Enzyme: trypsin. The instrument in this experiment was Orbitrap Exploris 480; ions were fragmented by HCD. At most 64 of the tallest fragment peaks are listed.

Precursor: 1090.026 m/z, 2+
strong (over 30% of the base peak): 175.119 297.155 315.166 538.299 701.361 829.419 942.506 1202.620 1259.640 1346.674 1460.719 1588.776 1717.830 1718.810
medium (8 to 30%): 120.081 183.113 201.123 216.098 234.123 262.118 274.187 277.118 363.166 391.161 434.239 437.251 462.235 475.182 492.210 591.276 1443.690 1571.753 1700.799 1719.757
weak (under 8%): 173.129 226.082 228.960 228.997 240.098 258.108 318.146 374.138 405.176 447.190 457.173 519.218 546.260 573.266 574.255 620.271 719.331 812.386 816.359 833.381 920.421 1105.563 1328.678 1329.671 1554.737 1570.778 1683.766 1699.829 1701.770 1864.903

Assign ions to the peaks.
{"120.081": "imm(F)", "173.129": "a2", "175.119": "y1", "183.113": "b2-H2O", "201.123": "b2", "216.098": "internal-TN", "234.123": "internal-NF-CO", "240.098": "internal-EQ-H2O", "258.108": "internal-EQ", "262.118": "internal-NF", "274.187": "y2", "277.118": "internal-FE", "297.155": "b3-H2O", "315.166": "b3", "318.146": "internal-GPY", "363.166": "internal-TNF", "391.161": "internal-NFE", "405.176": "internal-FEQ", "434.239": "a4", "437.251": "y3", "462.235": "b4", "492.210": "internal-TNFE", "519.218": "internal-NFEQ", "538.299": "y4", "573.266": "b5-H2O", "574.255": "b5-NH3", "591.276": "b5", "701.361": "y5", "719.331": "b6", "812.386": "y6-NH3", "816.359": "b7-NH3", "829.419": "y6", "833.381": "b7", "942.506": "y7", "1105.563": "y8", "1202.620": "y9", "1259.640": "y10", "1346.674": "y11", "1443.690": "y12-NH3", "1460.719": "y12", "1570.778": "y13-H2O", "1571.753": "y13-NH3", "1588.776": "y13", "1700.799": "y14-NH3", "1717.830": "y14"}

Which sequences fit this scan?
VTNFEQNSGPYLQYTYVR (99%)